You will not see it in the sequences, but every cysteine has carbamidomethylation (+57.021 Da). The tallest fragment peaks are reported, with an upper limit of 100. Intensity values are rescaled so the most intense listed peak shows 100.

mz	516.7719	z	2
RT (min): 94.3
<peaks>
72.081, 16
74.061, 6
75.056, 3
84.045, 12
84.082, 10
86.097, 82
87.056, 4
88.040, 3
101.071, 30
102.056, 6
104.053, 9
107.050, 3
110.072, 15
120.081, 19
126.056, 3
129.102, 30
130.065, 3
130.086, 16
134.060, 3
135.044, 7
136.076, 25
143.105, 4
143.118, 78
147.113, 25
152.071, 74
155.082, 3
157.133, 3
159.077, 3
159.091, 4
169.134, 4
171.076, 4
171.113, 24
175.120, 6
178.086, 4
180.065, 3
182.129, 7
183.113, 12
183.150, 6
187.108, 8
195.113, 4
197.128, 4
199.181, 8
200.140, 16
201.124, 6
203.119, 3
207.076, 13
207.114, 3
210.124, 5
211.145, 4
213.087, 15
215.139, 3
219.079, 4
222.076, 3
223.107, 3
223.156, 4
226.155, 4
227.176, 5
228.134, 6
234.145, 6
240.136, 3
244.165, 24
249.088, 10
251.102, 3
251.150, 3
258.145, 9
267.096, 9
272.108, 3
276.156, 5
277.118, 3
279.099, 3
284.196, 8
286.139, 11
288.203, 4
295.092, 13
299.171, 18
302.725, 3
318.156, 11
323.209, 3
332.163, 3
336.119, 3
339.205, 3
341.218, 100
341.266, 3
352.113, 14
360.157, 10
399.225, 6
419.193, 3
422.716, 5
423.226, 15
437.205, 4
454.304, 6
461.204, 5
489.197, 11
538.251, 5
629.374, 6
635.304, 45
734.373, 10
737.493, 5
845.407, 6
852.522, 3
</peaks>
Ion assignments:
y(1): 147.113
y(2): 276.156
y(3): 423.226
y(4): 538.251
y(5): 635.304
y(5)²⁺: 318.156
y(6): 734.373
b(2): 171.113
b(3): 299.171
y(1)-H2O: 129.102
y(1)-NH3: 130.086
y(2)-H2O: 258.145
y(7)-NH3: 845.407
y(7)-H2O²⁺: 422.716
a(2): 143.118
internal IQV: 341.218
internal PDF: 360.157
internal PDFE: 489.197
V immonium: 72.081
E-H2O immonium: 84.045
K-NH3 immonium: 84.082
L/I immonium: 86.097
D immonium: 88.040
Q immonium: 101.071
E immonium: 102.056
F immonium: 120.081
Suggested sequence: GIQVPDFEK
Assignment confidence: 0.99
Molecular formula: C47H73N11O15 | Error: +0.5 ppm | Explained intensity: 54% | Bonds covered: 7 of 8 | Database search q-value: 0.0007 | Protein's organism: Caenorhabditis elegans

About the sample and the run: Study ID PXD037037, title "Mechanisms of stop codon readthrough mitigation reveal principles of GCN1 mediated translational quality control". The study's record names Caenorhabditis elegans and Homo sapiens. The digest was prepared with trypsin. MS/MS on Q Exactive HF, fragmentation by HCD.